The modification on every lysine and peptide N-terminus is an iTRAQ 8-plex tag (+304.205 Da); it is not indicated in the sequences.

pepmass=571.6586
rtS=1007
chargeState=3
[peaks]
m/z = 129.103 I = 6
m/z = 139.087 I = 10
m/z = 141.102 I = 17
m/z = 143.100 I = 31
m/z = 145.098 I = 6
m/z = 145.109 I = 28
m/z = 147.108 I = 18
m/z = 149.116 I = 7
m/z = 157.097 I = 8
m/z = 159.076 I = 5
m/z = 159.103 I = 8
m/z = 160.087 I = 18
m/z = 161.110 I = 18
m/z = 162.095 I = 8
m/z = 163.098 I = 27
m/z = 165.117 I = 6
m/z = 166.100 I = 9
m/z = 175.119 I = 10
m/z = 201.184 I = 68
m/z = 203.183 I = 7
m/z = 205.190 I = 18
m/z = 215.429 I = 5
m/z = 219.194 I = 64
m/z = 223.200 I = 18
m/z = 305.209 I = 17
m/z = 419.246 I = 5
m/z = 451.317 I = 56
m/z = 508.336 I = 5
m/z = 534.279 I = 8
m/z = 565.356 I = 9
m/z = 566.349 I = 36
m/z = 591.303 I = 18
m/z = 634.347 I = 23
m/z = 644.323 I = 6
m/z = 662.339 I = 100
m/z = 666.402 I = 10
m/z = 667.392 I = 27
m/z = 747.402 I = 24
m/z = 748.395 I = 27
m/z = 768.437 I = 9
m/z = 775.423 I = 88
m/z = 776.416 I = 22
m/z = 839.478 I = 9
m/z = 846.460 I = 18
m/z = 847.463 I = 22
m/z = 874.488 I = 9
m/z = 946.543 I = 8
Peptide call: NDGALVATTDK, 99%
Error: -1.5 ppm
Backbone bonds with an ion: 9 of 10
Organism: Acanthochromis polyacanthus
Neutral mass: 1711.954 Da
Fragment annotation: [(451.32, "y1"), (566.35, "y2"), (667.39, "y3"), (768.44, "y4"), (839.48, "y5"), (534.28, "b2"), (591.30, "b3"), (662.34, "b4"), (775.42, "b5"), (874.49, "b6"), (644.32, "b4-H2O"), (634.35, "a4"), (305.21, "tag ion")]

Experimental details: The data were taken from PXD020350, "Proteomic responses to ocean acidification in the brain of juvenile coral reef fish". Derived from Acanthochromis polyacanthus. Recorded for this sample: material: whole brain; time: juvenile, 5 weeks old; extract: protein, tryptic peptides, SCX fractionated; mixed channels: control and elevated CO2 (short-term, long-term, inter-generational) for sensitive and tolerant parental phenotypes. Enzyme used for proteolysis: trypsin. Measurements were performed with Q Exactive HF as the instrument.